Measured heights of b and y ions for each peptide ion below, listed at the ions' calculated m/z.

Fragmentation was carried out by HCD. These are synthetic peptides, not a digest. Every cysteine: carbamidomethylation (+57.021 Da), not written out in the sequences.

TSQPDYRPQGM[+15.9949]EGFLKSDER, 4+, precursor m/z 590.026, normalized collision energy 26
175.119 : 1 = y1
189.087 : 5 = b2
304.162 : 6 = y2
317.146 : 2 = b3
476.248 : 2 = y8++
503.905 : 1 = y13+++
506.221 : 1 = y4
555.939 : 4 = y14+++
610.293 : 18 = y15+++
634.315 : 1 = y5
648.635 : 5 = y16+++
680.986 : 100 = y17+++
723.672 : 5 = y18+++
752.683 : 3 = y19+++
755.354 : 2 = y13++
833.404 : 1 = y14++

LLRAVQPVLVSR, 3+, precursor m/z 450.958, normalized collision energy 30
175.119 : 10 = y1
227.175 : 1 = b2
262.151 : 9 = y2
277.195 : 5 = b5++
335.716 : 18 = y6++
341.224 : 15 = b6++
361.219 : 28 = y3
383.277 : 3 = b3
389.750 : 11 = b7++
454.314 : 5 = b4
474.303 : 100 = y4
553.382 : 33 = b5
562.849 : 4 = y10++
573.372 : 18 = y5
619.391 : 3 = y11++
670.425 : 71 = y6
681.441 : 70 = b6
877.562 : 4 = b8

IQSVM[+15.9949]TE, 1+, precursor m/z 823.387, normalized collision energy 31
148.060 : 4 = y1
242.150 : 72 = b2
329.182 : 70 = b3
396.144 : 100 = y3
428.250 : 18 = b4
495.212 : 12 = y4
575.286 : 16 = b5
582.244 : 10 = y5
710.303 : 7 = y6

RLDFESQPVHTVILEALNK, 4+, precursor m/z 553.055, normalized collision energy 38
147.113 : 39 = y1
261.156 : 53 = y2
374.240 : 16 = y3
385.219 : 100 = b3
445.277 : 31 = y4
532.288 : 89 = b4
569.335 : 23 = y10++
574.320 : 31 = y5
605.304 : 17 = b10++
655.828 : 24 = b11++
661.330 : 61 = b5
667.396 : 8 = y12++
687.404 : 24 = y6
705.362 : 7 = b12++
748.362 : 26 = b6
800.488 : 22 = y7
876.421 : 12 = b7
899.556 : 8 = y8
1000.604 : 15 = y9
1072.542 : 15 = b9

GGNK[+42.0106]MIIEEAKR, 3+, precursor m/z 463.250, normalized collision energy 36
115.050 : 11 = b2
175.119 : 53 = y1
187.629 : 3 = y3++
229.093 : 5 = b3
303.214 : 11 = y2
373.214 : 6 = y6++
374.251 : 33 = y3
399.199 : 20 = b4
429.756 : 10 = y7++
503.294 : 44 = y4
530.239 : 11 = b5
632.336 : 100 = y5
643.323 : 3 = b6
745.420 : 66 = y6
756.407 : 4 = b7
858.504 : 33 = y7
989.545 : 12 = y8

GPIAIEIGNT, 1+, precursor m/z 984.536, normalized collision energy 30
155.081 : 19 = b2
234.108 : 6 = y2
268.166 : 43 = b3
339.203 : 100 = b4
404.214 : 14 = y4
452.287 : 55 = b5
533.257 : 10 = y5
581.329 : 85 = b6
694.413 : 26 = b7
717.378 : 5 = y7
751.435 : 12 = b8